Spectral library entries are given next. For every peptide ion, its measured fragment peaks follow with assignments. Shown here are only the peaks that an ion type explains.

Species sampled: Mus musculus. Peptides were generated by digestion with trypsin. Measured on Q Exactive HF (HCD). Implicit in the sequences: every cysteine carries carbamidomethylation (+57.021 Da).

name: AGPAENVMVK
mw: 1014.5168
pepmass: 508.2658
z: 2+
mz_values: [72.081, 84.081, 101.071, 104.053, 127.087, 129.066, 129.102, 130.086, 141.102, 147.113, 155.082, 169.097, 226.118, 246.181, 269.161, 297.156, 298.140, 343.161, 377.221, 412.182, 414.196, 435.230, 444.236, 472.747, 476.290, 511.251, 590.334, 642.289, 719.374, 790.413, 887.463]
intensity_values: [25, 90, 50, 34, 84, 69, 106, 95, 121, 207, 93, 124, 110, 100, 31, 24, 42, 22, 80, 22, 26, 35, 999, 89, 30, 66, 102, 51, 226, 265, 36]
annotation: ["V immonium", "K-NH3 immonium", "a2", "M immonium", "GP-CO internal", "b2", "y1-H2O", "y1-NH3", "PA-CO internal", "y1", "GP internal", "PA internal", "b3", "y2", "a4", "b4", "PAE internal", "ENV internal", "y3", "PAEN internal", "AENV internal", "y8-H2O(2+)", "y8(2+)", "y9(2+)", "y4", "PAENV internal", "y5", "PAENVM internal", "y6", "y7", "y8"]
Conf.: firm

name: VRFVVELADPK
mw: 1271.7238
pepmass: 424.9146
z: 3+
mz_values: [102.055, 120.081, 129.102, 130.087, 147.113, 201.123, 226.155, 229.119, 239.151, 244.165, 256.176, 403.246, 430.230, 474.318, 502.313, 543.313, 573.387, 601.384, 672.351, 702.426, 730.426]
intensity_values: [141, 318, 442, 132, 205, 116, 177, 76, 48, 999, 100, 130, 106, 216, 517, 146, 98, 245, 159, 64, 270]
annotation: ["E immonium", "b2-NH3(2+)", "y1-H2O", "y1-NH3", "y1", "VE-CO internal", "y2-H2O", "VE internal", "b2-NH3", "y2", "b2", "b3", "y4", "a4", "b4", "y5", "a5", "b5", "y6", "a6", "b6"]
Conf.: firm

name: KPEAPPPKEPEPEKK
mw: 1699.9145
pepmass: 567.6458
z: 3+
mz_values: [129.103, 130.087, 147.113, 199.108, 226.156, 227.103, 262.148, 275.209, 298.141, 310.674, 337.186, 355.198, 364.204, 419.720, 420.262, 423.251, 426.235, 487.774, 501.305, 523.288, 561.975, 589.826, 620.341, 638.353, 727.401, 786.917, 838.431, 845.494, 856.445, 974.532, 984.532, 1081.586, 1178.645]
intensity_values: [782, 118, 175, 131, 386, 396, 157, 282, 232, 191, 113, 431, 214, 170, 147, 113, 478, 187, 607, 487, 112, 123, 218, 289, 999, 265, 256, 106, 164, 126, 150, 165, 99]
annotation: ["y1-H2O", "y1-NH3", "y1", "PE-CO internal", "b2", "PE internal", "b5(2+)", "y2", "PEA internal", "b6(2+)", "b3-H2O", "b3", "y6(2+)", "y7-H2O(2+)", "PPPK internal", "b8(2+)", "b4", "b9(2+)", "y4", "b5", "precursor-NH3(3+)", "y10(2+)", "b6", "y11(2+)", "y6", "y14(2+)", "y7-H2O", "b8", "y7", "b9", "y8", "y9", "y10"]
Conf.: firm

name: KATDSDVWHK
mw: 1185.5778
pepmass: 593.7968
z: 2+
mz_values: [84.081, 110.072, 129.102, 130.086, 147.113, 183.113, 200.140, 266.160, 284.172, 470.252, 529.752, 584.790, 618.273, 717.344, 771.372, 886.404, 903.419, 987.453, 1040.477, 1058.488]
intensity_values: [760, 894, 999, 106, 221, 99, 119, 109, 305, 127, 80, 229, 79, 79, 128, 113, 147, 247, 125, 222]
annotation: ["K-NH3 immonium", "H immonium", "y1-H2O", "y1-NH3", "y1", "b2-NH3", "b2", "y2-H2O", "y2", "y3", "y9(2+)", "precursor-H2O(2+)", "b6", "b7", "y6", "y7", "b8", "y8", "b9", "y9"]
Conf.: firm